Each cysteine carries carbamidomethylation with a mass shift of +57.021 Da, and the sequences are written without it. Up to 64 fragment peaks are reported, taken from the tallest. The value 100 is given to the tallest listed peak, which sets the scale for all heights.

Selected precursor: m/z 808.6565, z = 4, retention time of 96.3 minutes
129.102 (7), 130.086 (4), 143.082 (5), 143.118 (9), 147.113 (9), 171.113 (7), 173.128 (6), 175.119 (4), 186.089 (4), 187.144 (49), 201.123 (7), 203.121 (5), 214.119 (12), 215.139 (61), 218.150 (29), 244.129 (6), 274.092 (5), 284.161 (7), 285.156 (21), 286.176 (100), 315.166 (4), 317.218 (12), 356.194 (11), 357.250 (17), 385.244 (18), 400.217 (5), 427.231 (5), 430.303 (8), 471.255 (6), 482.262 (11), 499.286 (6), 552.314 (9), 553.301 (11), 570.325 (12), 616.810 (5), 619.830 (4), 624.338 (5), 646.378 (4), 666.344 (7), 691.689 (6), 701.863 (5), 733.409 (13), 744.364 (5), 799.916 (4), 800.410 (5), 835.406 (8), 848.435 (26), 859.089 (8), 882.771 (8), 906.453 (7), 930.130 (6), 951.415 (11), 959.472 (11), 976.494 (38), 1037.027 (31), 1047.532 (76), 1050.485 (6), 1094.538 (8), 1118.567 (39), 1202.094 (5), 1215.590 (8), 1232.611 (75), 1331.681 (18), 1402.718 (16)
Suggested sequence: VTTAAAAAATSQDPEQHLTELREPAPGTNQR (confidence 90%)
Modified residues: none; Elemental formula: C134H219N43O50; Error: +1.6 ppm; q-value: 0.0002; Protein: COP9 signalosome complex subunit 7a (COPS7A, Q9UBW8); Location: 222-252; Observed mass: 3230.597 Da; Stretches of unproven order: V1-T2, T3-A5, S11-Q12, P14-E20, L21-Q30
Peak labels: 1037.027 -> y18^2, 1094.538 -> y19^2, 835.406 -> y22^3, 859.089 -> y23^3, 882.771 -> y24^3, 906.453 -> y25^3, 284.161 -> b3-H2O, 201.123 -> b2, 173.128 -> a2, 930.130 -> y26^3, 691.689 -> y18^3, 1202.094 -> y21^2, 619.830 -> y11^2, 175.119 -> y1

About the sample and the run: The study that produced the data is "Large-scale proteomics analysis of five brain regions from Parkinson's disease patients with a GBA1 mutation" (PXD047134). Origin (species): Homo sapiens. Conditions of this sample: material: brain tissue; clinical group: idiopathic Parkinson's disease. Digestion: trypsin. Fragmentation by HCD; spectra measured on Q Exactive HF.